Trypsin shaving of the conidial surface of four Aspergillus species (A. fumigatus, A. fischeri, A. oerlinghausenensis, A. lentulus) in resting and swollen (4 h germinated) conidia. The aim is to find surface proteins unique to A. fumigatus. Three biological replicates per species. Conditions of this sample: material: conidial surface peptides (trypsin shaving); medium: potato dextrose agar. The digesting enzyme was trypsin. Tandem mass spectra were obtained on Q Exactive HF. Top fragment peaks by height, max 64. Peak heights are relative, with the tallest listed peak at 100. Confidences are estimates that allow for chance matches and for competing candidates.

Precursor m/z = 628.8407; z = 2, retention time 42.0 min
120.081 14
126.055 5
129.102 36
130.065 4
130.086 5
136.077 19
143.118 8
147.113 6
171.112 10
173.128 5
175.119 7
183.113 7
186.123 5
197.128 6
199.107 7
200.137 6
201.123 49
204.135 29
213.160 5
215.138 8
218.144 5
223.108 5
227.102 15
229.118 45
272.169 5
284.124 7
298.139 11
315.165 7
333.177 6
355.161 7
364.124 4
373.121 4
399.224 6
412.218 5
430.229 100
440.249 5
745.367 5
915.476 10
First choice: VEIGLDSIPEGK 99%
Mods: none
Calculated monoisotopic mass: 1255.6660 Da
Error: +0.7 ppm
Bond coverage: 8 of 11
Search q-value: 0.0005
Protein: Cytochrome b-c1 complex subunit Rieske, mitochondrial (AFUA_5G10610, Q4WV31)
Residues: 176-187
Neutral mass: 1255.667 Da
Stretches of unproven order: V1-E2, D6-I8
Annotated peaks: 147.113 is y1; 204.135 is y2; 333.177 is y3; 430.229 is y4; 745.367 is y7; 915.476 is y9; 229.118 is b2; 399.224 is b4; 129.102 is y1-H2O; 130.086 is y1-NH3; 186.123 is y2-H2O; 315.165 is y3-H2O; 412.218 is y4-H2O; 201.123 is a2; 143.118 is internal-IG-CO; 171.112 is internal-IG; 199.107 is internal-PE-CO; 227.102 is internal-PE; 284.124 is internal-PEG